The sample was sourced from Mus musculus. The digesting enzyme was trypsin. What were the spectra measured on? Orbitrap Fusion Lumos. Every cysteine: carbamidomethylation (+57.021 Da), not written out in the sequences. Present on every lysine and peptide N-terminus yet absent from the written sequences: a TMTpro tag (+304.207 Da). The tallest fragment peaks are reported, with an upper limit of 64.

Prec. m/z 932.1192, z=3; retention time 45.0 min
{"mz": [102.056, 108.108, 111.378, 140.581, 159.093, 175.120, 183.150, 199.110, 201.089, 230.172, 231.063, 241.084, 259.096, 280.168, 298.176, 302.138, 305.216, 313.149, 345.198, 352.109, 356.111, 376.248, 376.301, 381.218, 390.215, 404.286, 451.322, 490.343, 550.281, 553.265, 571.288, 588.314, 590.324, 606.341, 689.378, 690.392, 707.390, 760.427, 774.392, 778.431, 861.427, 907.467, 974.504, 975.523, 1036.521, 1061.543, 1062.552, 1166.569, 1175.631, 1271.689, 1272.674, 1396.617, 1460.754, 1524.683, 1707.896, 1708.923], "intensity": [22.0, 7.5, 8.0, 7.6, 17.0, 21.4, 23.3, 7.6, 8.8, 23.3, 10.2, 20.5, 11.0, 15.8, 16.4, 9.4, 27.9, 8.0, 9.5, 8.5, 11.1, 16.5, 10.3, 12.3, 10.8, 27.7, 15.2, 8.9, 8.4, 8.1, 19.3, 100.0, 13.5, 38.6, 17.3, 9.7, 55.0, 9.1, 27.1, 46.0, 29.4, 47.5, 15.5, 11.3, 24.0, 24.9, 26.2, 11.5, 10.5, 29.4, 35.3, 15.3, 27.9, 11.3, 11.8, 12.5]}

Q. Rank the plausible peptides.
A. ATETAEEEDDQPLSLSWPTNTR
Estimated probability: 99%

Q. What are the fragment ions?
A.
* 102.06 = immonium E
* 159.09 = immonium W
* 175.12 = y1
* 199.11 = int PT
* 201.09 = int AE
* 231.06 = int DD
* 241.08 = int EE-H2O
* 259.10 = int EE
* 280.17 = int PLS-H2O
* 298.18 = int PLS
* 302.14 = int ETA
* 305.22 = cleaved tag
* 376.25 = b1
* 390.22 = y3
* 571.29 = y5-NH3
* 588.31 = y5
* 606.34 = b3
* 689.38 = b4-H2O
* 707.39 = b4
* 760.43 = b5-H2O
* 774.39 = y6
* 778.43 = b5
* 861.43 = y7
* 907.47 = b6
* 974.50 = y8
* 1036.52 = b7
* 1061.54 = y9
* 1062.55 = y9 13C
* 1271.69 = y11